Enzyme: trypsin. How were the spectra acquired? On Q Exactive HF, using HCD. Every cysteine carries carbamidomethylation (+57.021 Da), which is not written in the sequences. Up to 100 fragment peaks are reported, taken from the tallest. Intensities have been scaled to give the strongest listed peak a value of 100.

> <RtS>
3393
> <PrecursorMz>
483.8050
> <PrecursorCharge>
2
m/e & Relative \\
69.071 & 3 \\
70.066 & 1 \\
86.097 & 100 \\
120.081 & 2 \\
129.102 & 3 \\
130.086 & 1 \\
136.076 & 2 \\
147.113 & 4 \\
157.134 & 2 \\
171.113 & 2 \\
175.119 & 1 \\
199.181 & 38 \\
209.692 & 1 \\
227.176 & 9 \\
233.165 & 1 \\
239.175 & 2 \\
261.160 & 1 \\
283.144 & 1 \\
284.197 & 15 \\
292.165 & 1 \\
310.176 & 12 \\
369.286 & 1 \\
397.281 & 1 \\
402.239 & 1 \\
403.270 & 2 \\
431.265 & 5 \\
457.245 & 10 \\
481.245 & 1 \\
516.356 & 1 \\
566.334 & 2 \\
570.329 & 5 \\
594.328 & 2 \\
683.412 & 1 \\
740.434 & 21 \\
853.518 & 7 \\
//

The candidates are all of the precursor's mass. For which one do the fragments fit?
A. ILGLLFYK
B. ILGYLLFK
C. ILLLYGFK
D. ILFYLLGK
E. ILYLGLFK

ILGLLFYK, listed as A.

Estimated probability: 99%
Labelled peaks: 86.097 = immonium L/I; 120.081 = immonium F; 129.102 = y1-H2O; 130.086 = y1-NH3; 136.076 = immonium Y; 147.113 = y1; 171.113 = internal LG; 199.181 = a2; 227.176 = b2; 233.165 = internal LF-CO; 261.160 = internal LF; 284.197 = b3; 292.165 = y2-H2O; 310.176 = y2; 369.286 = a4; 397.281 = b4; 431.265 = internal GLLF; 457.245 = y3; 570.329 = y4; 683.412 = y5; 740.434 = y6; 853.518 = y7